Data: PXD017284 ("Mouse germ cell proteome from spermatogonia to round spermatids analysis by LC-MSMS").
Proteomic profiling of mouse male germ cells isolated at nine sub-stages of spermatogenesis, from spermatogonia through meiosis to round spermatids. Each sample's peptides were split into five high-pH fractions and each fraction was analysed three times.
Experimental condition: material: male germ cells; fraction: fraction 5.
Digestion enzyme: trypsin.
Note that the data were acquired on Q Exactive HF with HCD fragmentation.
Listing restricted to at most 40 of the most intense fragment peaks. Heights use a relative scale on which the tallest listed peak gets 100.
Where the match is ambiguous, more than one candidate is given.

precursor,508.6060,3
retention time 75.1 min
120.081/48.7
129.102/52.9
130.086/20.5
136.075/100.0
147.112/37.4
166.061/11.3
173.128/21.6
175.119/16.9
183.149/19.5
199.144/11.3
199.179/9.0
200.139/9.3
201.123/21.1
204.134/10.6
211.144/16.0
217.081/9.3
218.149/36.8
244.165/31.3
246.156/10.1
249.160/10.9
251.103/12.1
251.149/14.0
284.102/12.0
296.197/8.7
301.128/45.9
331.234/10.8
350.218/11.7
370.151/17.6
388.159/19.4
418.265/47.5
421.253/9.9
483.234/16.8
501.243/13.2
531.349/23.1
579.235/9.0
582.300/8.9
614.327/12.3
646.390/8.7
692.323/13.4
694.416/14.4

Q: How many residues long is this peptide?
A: Its length is 13 residues.

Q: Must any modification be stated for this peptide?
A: The answer is no.

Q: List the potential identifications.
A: YHSLLTDYISLAK - 99%

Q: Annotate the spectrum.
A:
- 136.075: Y immonium
- 129.102: y1-H2O
- 418.265: y4
- 301.128: b2
- 147.112: y1
- 218.149: y2
- 531.349: y5
- 201.123: y2-NH3
- 130.086: y1-NH3
- 388.159: b3
- 370.151: b3-H2O
- 483.234: b4-H2O
- 694.416: y6
- 501.243: b4
- 614.327: b5
- 331.234: y3
- 217.081: int. TD
- 200.139: y2-H2O

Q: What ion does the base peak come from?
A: m/z 136.075 is assigned as Y immonium, that is, the immonium ion of tyrosine.

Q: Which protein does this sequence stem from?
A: Fanconi anemia group A protein homolog (Fanca, Q9JL70), residues 499 to 511.

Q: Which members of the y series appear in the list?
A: y1, y2, y3, y4, y5 and y6.

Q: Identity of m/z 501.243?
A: The peak at m/z 501.243 is the ion b4, which here means the first 4 residues (YHSL), charge 1+.